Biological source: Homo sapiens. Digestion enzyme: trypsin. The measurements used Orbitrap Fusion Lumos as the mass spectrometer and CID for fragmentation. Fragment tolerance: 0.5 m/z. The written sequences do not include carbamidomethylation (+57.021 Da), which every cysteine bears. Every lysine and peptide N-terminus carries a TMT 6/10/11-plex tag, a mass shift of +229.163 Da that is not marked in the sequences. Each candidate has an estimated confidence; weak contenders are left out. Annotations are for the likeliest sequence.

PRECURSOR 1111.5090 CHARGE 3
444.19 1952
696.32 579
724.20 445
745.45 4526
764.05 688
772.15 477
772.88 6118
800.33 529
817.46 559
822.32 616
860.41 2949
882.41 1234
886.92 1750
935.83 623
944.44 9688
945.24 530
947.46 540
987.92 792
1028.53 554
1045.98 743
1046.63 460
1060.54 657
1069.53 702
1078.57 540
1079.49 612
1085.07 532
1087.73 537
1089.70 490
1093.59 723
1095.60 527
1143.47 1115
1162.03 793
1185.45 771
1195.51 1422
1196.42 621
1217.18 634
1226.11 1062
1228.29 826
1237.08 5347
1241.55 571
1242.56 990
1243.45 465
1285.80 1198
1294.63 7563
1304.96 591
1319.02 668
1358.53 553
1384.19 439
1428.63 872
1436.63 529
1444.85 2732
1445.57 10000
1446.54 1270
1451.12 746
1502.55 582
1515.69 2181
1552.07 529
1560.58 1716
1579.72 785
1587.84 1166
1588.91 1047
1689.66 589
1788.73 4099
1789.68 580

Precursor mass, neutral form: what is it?
The value is 3331.505 Da, the product of (m/z − 1.00728) and 3.

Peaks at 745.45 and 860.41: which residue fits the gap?
Spacing 114.96 -> aspartate (D), residue mass 115.03.

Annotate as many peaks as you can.
m/z 444.19: b2
m/z 696.32: y5
m/z 745.45: b4
m/z 772.88: b10^2
m/z 822.32: b11^2
m/z 860.41: b5
m/z 882.41: y6
m/z 886.92: b12^2
m/z 944.44: b13^2
m/z 987.92: b14^2
m/z 1060.54: b15-H2O^2
m/z 1069.53: b15^2
m/z 1162.03: b17^2
m/z 1185.45: b7-NH3
m/z 1195.51: y9
m/z 1196.42: y9 M+1
m/z 1217.18: b18-H2O^2
m/z 1226.11: b18^2
m/z 1228.29: y19-H2O^2
m/z 1237.08: y19^2
m/z 1285.80: y20-H2O^2
m/z 1294.63: y20^2
m/z 1319.02: b19^2
m/z 1358.53: y10
m/z 1428.63: y11-NH3
m/z 1444.85: y22^2
m/z 1445.57: y11
m/z 1446.54: y11 M+1
m/z 1451.12: b21^2
m/z 1502.55: y23^2
m/z 1515.69: b22^2
m/z 1560.58: y12
m/z 1579.72: b23^2
m/z 1689.66: y13
m/z 1788.73: y14
m/z 1789.68: y14 M+1

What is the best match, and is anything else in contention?
VDWDDRWINDVEDSYGQQWTYEQR
Match confidence: high

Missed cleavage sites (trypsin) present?
1 (after R6).

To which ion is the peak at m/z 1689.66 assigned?
The peak at m/z 1689.66 belongs to y13, i.e. the last 13 residues (EDSYGQQWTYEQR), charge 1+.

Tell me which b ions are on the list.
b2, b4, b5, b10, b11, b12, b13, b14, b15, b17, b18, b19, b21, b22 and b23.

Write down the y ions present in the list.
y5, y6, y9, y10, y11, y12, y13, y14, y19, y20, y22 and y23.